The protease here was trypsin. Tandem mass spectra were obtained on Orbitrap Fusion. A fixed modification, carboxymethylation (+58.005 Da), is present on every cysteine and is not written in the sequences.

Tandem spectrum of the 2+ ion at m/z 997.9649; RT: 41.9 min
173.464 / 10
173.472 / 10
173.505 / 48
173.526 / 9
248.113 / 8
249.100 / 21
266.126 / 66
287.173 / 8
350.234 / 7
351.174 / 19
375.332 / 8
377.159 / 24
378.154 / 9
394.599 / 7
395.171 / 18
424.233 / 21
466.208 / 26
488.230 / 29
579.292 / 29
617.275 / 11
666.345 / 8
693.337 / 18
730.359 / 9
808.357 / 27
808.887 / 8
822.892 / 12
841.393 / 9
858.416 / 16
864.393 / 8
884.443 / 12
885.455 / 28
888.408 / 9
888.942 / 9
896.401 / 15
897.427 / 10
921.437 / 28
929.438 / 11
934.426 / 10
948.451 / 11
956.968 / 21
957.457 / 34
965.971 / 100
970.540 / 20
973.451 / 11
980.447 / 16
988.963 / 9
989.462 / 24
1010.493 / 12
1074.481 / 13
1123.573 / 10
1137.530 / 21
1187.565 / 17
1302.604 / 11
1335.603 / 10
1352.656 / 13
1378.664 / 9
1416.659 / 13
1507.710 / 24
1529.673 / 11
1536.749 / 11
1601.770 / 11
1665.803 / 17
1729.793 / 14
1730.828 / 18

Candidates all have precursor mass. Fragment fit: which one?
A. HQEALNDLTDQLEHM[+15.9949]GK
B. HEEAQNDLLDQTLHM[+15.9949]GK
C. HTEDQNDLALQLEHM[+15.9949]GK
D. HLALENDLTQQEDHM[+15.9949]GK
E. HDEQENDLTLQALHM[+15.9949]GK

A; HQEALNDLTDQLEHM[+15.9949]GK. How many b and y ions does each candidate match? 24 for A, 6 for B, 11 for C, 6 for D and 6 for E.

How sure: 0.99
Fragment annotation:
248.113 b2-H2O
249.100 b2-NH3
266.126 b2
287.173 y3-CH4SO
351.174 y3
377.159 b3-H2O
395.171 b3
424.233 y4-CH4SO
466.208 b4
488.230 y4
579.292 b5
617.275 y5
693.337 b6
730.359 y6
808.357 b7
822.892 b14²⁺
841.393 y7-NH3
858.416 y7
896.401 b15²⁺
921.437 b8
929.438 y16²⁺
965.971 prec-CH4SO²⁺
973.451 y8
988.963 prec-H2O²⁺
989.462 prec-NH3²⁺
1010.493 y9-CH4SO
1074.481 y9
1123.573 y10-CH4SO
1137.530 b10
1187.565 y10
1302.604 y11
1352.656 y12-CH4SO
1378.664 b12
1416.659 y12
1507.710 b13
1729.793 y15